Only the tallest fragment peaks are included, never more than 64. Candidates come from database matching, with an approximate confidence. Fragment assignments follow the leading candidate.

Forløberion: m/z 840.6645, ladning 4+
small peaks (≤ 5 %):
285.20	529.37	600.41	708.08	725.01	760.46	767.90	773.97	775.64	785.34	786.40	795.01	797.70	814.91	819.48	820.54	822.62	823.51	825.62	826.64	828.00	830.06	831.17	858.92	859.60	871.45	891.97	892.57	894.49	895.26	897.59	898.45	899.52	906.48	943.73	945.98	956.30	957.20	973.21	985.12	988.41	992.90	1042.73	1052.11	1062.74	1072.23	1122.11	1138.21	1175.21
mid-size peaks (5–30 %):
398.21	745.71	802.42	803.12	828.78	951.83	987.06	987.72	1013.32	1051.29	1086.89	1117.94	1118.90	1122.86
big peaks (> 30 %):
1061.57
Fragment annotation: -
Best hit: unidentified

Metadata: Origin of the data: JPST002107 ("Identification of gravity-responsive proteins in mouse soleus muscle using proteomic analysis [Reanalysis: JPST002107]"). Sample origin: Mus musculus. The sample: strain: C57BL/6J; material: soleus muscle; treatment: hindlimb unloading. Digested with trypsin. Instrument: LTQ Orbitrap Elite. The fragment scans are low resolution (about ±0.5 m/z).